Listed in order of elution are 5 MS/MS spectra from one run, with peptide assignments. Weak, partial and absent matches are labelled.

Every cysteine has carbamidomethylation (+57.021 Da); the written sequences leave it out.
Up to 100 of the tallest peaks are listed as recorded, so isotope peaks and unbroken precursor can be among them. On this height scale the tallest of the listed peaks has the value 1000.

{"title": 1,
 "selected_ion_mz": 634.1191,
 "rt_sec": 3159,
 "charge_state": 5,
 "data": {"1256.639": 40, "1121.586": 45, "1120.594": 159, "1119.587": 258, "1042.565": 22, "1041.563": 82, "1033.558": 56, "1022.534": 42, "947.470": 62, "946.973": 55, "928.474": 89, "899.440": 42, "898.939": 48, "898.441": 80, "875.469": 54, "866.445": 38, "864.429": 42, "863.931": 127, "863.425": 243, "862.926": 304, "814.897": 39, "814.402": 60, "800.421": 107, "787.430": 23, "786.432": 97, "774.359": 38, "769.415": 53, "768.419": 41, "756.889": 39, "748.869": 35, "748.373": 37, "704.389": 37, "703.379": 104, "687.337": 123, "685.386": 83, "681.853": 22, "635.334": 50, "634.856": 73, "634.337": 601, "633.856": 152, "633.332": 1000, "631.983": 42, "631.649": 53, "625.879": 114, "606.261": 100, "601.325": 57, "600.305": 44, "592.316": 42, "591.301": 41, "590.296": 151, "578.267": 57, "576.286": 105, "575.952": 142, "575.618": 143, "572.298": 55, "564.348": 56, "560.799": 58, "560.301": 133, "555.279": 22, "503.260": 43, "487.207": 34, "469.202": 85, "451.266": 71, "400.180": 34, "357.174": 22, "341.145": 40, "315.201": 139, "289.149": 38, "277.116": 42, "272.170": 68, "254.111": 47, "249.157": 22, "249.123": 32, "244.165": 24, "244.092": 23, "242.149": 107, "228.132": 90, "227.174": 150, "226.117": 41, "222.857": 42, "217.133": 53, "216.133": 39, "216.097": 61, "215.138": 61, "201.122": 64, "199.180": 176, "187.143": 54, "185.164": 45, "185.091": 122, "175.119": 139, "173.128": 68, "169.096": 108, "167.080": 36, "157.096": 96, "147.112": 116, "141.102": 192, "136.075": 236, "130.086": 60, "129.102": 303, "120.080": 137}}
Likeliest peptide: SKENLLTPSSQSPAPDQQHPFSSHLYLR picked at isotope +2 (confident, 99%)
Marked peaks:
* 175.119 = y1
* 451.266 = y3
* 564.348 = y4
* 875.469 = y7
* 1022.534 = y8
* 1119.587 = y9
* 560.301 = y9^2
* 1256.639 = y10
* 756.889 = y12^2
* 814.402 = y13^2
* 862.926 = y14^2
* 575.618 = y14^3
* 898.441 = y15^2
* 946.973 = y16^2
* 631.649 = y16^3
* 216.133 = b2
* 572.298 = b5
* 685.386 = b6
* 786.432 = b7
* 503.260 = y8-NH3^2
* 748.373 = y12-NH3^2
* 555.279 = b5-NH3
* 768.419 = b7-H2O
* 769.415 = b7-NH3
* 866.445 = b8-NH3
* 341.145 = int(PDQ)
* 357.174 = int(ENL)
* 400.180 = int(PSSQ)
* 469.202 = int(PDQQ)
* 606.261 = int(PDQQH)
* 120.080 = immonium F
* 136.075 = immonium Y
* 560.799 = y9^2 iso1
* 575.952 = y14^3 iso1
* 576.286 = y14^3 iso2
* 631.983 = y16^3 iso1
* 748.869 = y12-NH3^2 iso1
* 787.430 = b7 iso1
* 814.897 = y13^2 iso1
* 863.425 = y14^2 iso1
* 863.931 = y14^2 iso2
* 864.429 = y14^2 iso3
* 898.939 = y15^2 iso1
* 899.440 = y15^2 iso2
* 947.470 = y16^2 iso1
* 1120.594 = y9 iso1

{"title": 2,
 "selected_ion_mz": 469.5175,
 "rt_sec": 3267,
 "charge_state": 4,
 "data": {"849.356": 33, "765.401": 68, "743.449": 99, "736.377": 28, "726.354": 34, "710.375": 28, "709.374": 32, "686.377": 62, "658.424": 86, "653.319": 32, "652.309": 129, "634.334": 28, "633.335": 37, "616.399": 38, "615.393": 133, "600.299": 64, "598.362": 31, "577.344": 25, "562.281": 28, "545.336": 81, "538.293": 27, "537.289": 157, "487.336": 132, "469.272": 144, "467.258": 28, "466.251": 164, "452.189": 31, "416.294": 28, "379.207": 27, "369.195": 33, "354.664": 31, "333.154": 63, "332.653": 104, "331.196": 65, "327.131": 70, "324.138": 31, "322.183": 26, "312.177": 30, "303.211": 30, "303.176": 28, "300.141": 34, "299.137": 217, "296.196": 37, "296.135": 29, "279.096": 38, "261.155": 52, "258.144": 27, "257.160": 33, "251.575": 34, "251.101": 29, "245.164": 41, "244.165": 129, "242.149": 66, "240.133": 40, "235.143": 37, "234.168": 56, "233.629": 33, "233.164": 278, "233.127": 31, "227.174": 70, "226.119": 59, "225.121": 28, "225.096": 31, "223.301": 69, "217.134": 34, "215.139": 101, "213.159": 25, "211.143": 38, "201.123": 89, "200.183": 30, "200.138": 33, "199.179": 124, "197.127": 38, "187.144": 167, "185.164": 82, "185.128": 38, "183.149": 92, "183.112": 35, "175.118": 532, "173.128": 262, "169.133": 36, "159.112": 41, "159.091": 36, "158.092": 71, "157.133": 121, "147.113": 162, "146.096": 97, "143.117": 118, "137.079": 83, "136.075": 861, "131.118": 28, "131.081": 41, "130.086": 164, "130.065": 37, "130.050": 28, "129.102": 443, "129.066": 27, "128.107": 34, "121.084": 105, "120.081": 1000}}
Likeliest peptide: LFIQKEEELQQALKR picked at isotope +2 (confident, 99%)
Marked peaks:
* 175.118 = y1
* 303.211 = y2
* 416.294 = y3
* 487.336 = y4
* 615.393 = y5
* 743.449 = y6
* 686.377 = y11^2
* 261.155 = b2
* 158.092 = y1-NH3
* 200.138 = y3-NH3^2
* 598.362 = y5-NH3
* 233.164 = a2
* 120.081 = immonium F
* 121.084 = immonium F iso1
* 234.168 = a2 iso1
* 616.399 = y5 iso1

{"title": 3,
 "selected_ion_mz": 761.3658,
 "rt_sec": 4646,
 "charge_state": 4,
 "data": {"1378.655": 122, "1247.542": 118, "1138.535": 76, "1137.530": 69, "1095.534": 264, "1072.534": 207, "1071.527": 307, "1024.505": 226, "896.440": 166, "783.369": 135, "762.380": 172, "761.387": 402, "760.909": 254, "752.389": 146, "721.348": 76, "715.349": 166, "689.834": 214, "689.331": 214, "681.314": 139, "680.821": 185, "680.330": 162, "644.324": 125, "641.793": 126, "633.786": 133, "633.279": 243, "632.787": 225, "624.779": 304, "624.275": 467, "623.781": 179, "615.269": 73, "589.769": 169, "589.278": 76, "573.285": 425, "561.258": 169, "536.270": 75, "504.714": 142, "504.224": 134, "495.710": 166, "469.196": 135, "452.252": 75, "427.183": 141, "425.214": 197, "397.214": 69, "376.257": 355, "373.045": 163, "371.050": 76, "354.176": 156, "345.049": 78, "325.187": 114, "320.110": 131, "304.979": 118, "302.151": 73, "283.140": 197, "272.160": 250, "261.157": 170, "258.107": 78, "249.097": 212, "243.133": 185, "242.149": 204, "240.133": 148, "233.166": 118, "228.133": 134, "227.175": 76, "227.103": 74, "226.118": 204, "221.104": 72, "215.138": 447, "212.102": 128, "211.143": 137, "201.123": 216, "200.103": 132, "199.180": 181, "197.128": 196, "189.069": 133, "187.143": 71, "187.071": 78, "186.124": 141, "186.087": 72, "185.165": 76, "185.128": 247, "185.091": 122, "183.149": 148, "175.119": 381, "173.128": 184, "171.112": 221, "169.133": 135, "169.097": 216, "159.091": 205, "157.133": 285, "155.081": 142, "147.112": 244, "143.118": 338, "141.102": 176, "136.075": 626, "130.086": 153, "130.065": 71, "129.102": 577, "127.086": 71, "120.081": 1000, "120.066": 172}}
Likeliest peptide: QHTDSFHTALGSLPNDKAQELQAMMGLT picked at isotope +1 (tentative, 60%)
Marked peaks:
* 120.066 = y1
* 427.183 = b7^2
* 1138.535 = b10
* 641.793 = b12^2
* 215.138 = y2-H2O
* 272.160 = y3-H2O
* 249.097 = b2-NH3
* 469.196 = b8-NH3^2
* 504.224 = b9-H2O^2
* 504.714 = b9-NH3^2
* 561.258 = b10-NH3^2
* 589.278 = b11-H2O^2
* 589.769 = b11-NH3^2
* 632.787 = b12-H2O^2
* 633.279 = b12-NH3^2
* 689.331 = b13-H2O^2
* 242.149 = int(ALG)
* 302.151 = int(MGL)
* 320.110 = int(MMG)
* 325.187 = int(LPN)
* 120.081 = immonium F
* 633.786 = b12-NH3^2 iso1
* 689.834 = b13-H2O^2 iso1

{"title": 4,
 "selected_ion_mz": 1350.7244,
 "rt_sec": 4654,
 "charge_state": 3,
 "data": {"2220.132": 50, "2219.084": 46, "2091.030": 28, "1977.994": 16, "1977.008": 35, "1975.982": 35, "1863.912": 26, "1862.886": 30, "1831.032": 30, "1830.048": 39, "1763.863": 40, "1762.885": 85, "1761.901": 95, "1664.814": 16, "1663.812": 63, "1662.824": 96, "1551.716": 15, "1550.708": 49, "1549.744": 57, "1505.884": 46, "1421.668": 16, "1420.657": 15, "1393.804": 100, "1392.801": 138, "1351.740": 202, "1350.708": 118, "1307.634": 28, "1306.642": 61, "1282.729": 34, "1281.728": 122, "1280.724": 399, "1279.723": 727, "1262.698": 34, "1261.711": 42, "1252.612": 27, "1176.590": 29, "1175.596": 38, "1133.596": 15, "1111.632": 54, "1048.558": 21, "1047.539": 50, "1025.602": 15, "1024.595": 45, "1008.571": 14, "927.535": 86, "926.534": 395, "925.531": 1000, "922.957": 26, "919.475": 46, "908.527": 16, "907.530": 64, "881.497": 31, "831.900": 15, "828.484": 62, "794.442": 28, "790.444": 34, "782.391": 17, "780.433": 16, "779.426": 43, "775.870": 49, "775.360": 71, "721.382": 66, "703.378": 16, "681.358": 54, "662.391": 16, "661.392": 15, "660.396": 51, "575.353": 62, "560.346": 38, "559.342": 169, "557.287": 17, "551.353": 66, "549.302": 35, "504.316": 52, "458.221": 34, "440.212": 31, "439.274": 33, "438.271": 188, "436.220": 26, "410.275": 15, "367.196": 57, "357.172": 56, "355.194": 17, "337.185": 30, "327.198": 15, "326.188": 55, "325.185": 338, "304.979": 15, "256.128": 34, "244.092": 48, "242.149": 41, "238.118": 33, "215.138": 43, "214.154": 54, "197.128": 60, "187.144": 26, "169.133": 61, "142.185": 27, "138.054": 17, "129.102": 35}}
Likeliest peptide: KYVLASQEQQMNEIVTIDQPVQIIPASVPPATPTTIK picked at isotope +2 (confident, 99%)
Marked peaks:
* 559.342 = y5
* 660.396 = y6
* 828.484 = y8
* 925.531 = y9
* 1024.595 = y10
* 1111.632 = y11
* 1279.723 = y13
* 1392.801 = y14
* 1505.884 = y15
* 1830.048 = y18
* 504.316 = b4
* 575.353 = b5
* 662.391 = b6
* 790.444 = b7
* 919.475 = b8
* 1047.539 = b9
* 1175.596 = b10
* 1306.642 = b11
* 1420.657 = b12
* 1549.744 = b13
* 775.360 = b13^2
* 1662.824 = b14
* 831.900 = b14^2
* 1761.901 = b15
* 1862.886 = b16
* 1975.982 = b17
* 2091.030 = b18
* 2219.084 = b19
* 129.102 = y1-H2O
* 907.530 = y9-H2O
* 1261.711 = y13-H2O
* 1262.698 = y13-NH3
* 922.957 = b16-H2O^2
* 169.133 = int(PV-CO)
* 187.144 = int(TI-CO)
* 197.128 = int(PV)
* 214.154 = int(QI-CO)
* 215.138 = int(TI)
* 238.118 = int(PAS-H2O)
* 242.149 = int(QI)
* 244.092 = int(NE)
* 256.128 = int(PAS)
* 325.185 = int(QPV)
* 355.194 = int(PASV)
* 357.172 = int(NEI)
* 367.196 = int(PPAT)
* 438.271 = int(PVQI)
* 440.212 = int(DQPV)
* 458.221 = int(TIDQ)
* 549.302 = int(PASVPP)
* 551.353 = int(PVQII)
* 326.188 = int(QPV) iso1
* 439.274 = int(PVQI) iso1
* 560.346 = y5 iso1
* 908.527 = y9-H2O iso1
* 926.534 = y9 iso1
* 927.535 = y9 iso2
* 1025.602 = y10 iso1
* 1176.590 = b10 iso1
* 1280.724 = y13 iso1
* 1281.728 = y13 iso2
* 1282.729 = y13 iso3
* 1393.804 = y14 iso1
* 1421.668 = b12 iso1

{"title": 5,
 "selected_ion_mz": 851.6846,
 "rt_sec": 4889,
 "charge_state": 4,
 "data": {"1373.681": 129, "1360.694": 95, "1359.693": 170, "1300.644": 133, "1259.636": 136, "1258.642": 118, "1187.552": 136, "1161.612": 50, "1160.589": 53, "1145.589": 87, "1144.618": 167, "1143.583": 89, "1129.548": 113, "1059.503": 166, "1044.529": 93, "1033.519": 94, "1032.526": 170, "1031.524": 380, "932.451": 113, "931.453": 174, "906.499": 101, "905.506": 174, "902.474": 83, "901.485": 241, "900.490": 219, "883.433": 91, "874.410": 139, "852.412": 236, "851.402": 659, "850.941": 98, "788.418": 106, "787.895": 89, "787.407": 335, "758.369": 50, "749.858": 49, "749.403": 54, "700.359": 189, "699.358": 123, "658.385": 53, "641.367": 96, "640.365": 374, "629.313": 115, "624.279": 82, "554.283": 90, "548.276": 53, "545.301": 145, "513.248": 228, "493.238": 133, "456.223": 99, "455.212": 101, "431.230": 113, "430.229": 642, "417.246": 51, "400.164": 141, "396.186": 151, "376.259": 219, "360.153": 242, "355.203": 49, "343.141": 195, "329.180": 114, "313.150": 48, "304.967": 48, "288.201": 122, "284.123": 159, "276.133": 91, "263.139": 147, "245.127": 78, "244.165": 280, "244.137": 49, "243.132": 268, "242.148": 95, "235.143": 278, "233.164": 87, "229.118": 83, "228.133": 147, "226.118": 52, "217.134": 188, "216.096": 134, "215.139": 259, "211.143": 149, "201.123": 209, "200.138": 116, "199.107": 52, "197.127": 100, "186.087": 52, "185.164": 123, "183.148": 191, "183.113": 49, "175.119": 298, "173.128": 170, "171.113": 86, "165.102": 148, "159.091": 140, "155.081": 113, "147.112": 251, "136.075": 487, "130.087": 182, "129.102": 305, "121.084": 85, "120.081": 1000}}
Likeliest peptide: RLETEASSGQQLNTLNLSSPFDLNFPLPGEK picked at isotope +1 (fairly confident, 90%)
Marked peaks:
* 147.112 = y1
* 430.229 = y4
* 640.365 = y6
* 901.485 = y8
* 629.313 = b5
* 700.359 = b6
* 874.410 = b8
* 931.453 = b9
* 1059.503 = b10
* 1187.552 = b11
* 1300.644 = b12
* 758.369 = b14^2
* 129.102 = y1-H2O
* 130.087 = y1-NH3
* 1258.642 = y11-H2O
* 1259.636 = y11-NH3
* 749.858 = b14-NH3^2
* 1373.681 = b25-NH3^2
* 284.123 = int(PGE)
* 329.180 = int(LNT)
* 360.153 = int(PFD)
* 120.081 = immonium F
* 121.084 = immonium F iso1
* 431.230 = y4 iso1
* 641.367 = y6 iso1
* 932.451 = b9 iso1

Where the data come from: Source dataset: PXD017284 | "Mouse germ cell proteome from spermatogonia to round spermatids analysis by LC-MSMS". Species sampled: Mus musculus. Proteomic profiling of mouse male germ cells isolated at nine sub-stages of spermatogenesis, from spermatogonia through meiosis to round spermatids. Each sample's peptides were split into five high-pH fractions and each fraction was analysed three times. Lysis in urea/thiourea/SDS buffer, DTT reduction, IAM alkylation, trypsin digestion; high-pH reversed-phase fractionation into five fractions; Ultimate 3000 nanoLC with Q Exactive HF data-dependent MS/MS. Recorded for this sample: material: male germ cells; fraction: fraction 4. Proteins were proteolysed with trypsin. Recorded with HCD fragmentation (instrument: Q Exactive HF).